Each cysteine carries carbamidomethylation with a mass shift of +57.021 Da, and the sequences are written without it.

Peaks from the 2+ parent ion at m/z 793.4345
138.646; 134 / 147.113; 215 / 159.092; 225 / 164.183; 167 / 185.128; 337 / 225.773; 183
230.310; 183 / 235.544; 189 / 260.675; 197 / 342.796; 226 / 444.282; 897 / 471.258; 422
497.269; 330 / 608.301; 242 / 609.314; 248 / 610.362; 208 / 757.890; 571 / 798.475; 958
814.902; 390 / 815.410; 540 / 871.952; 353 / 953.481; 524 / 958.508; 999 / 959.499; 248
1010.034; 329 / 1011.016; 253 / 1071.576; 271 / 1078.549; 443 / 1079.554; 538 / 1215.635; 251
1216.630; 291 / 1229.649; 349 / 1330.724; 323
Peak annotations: y1+ +K (147.113) | y4+ +PLS (444.282) | y8+ (798.475) | y9+ +C (958.508) | y10+ +I (1071.576) | y12+ +GT (1229.649) | y13+ +T (1330.724) | b2+ +AL (185.128) | b6-H2O+ (497.269) | b7-H2O+ (610.362)
Call: ALATGTICPGSIPLSK
Match confidence: 0.99
Also possible: -
PTMs: only the fixed ones
Theoretical neutral mass: 1584.8545 Da
Precursor mass error: -0.1 ppm
Cleavages seen: 8 of 15
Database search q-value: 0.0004
Source protein: Uncharacterized protein (FEAC_25880, A0A0D8FQY1)
Protein positions: 196-211
Precursor neutral mass: 1584.854 Da
Order not fixed by the main ion series: A1-L2, G5-T6, P9-I12, P13-S15

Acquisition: Material from Ferrimicrobium acidiphilum DSM 19497 was analysed. The sample: strain: DSM 19497; material: cells. Digest: trypsin. The instrument was Orbitrap Fusion, and the fragmentation method was HCD.